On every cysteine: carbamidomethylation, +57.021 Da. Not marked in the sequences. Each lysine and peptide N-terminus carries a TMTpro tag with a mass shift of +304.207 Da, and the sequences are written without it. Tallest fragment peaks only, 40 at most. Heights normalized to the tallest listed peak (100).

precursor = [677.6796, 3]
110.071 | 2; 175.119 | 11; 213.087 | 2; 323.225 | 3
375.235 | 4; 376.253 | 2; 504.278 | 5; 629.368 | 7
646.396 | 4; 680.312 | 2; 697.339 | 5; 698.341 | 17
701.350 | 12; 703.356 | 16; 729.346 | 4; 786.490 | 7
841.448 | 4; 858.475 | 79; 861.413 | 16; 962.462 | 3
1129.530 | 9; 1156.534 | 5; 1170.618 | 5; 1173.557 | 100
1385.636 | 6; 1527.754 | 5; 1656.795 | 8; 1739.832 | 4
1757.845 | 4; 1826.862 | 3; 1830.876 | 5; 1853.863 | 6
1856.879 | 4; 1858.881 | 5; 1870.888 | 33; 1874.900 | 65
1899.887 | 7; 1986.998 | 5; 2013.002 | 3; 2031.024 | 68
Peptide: ANRPDPNTPMEETVR (99%)
Modifications: only the fixed ones
Formula: C78[13C]7H140N24[15N]2O29S
Calculated monoisotopic mass: 2030.0176 Da
Mass error: -0.3 ppm
Share of listed intensity explained: 62%
Backbone bonds with an ion: 9 of 14
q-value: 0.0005
Protein: Voltage-gated potassium channel subunit beta-2 (Kcnab2, P62483)
Protein positions: 157-171
Taxon: Rattus norvegicus
Observed mass: 2030.017 Da
Specificity: one end was not made by the enzyme
Residues whose order the peaks leave open: N2-R3, P4-D5, P6-N7, P9-E11
Assigned peaks:
y1 175.119
y3 375.235
y4 504.278
y7 861.413
y8 962.462
y10 1173.557
y12 1385.636
b1 376.253
b3 646.396
b5 858.475
b8 1170.618
b11 1527.754
b12 1656.795
b13 1757.845
y10-NH3 1156.534
b3-NH3 629.368
b5-NH3 841.448
b13-H2O 1739.832
precursor 2031.024
int PD 213.087

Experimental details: Biological source: Rattus norvegicus. For digestion, trypsin was used. Instrument of acquisition: Q Exactive HF.